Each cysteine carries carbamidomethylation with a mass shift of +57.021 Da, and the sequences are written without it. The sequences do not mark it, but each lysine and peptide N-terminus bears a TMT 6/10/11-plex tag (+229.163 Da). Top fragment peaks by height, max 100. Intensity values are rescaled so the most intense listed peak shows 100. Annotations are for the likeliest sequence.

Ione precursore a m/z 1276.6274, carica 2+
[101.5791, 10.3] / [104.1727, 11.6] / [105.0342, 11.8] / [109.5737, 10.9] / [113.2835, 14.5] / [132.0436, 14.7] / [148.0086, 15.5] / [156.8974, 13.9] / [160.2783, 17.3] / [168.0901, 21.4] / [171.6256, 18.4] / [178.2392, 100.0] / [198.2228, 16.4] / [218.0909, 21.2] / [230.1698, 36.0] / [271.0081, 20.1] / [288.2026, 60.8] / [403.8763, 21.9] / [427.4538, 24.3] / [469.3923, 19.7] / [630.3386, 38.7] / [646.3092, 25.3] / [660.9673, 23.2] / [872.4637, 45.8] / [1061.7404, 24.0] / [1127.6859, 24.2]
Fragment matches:
y2 +LR 288.2026
y5 +QDD 646.3092
b4 630.3386
b6 +LE 872.4637
cleaved tag 230.1698
Candidate: SNQALEYCAELLGLDQDDLR
Confidence: 60%

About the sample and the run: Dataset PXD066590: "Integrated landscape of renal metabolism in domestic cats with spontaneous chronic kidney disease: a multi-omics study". The sample originates from Felis catus. The sample: material: kidney cortex. Digested with trypsin. Instrument | Orbitrap Fusion Lumos.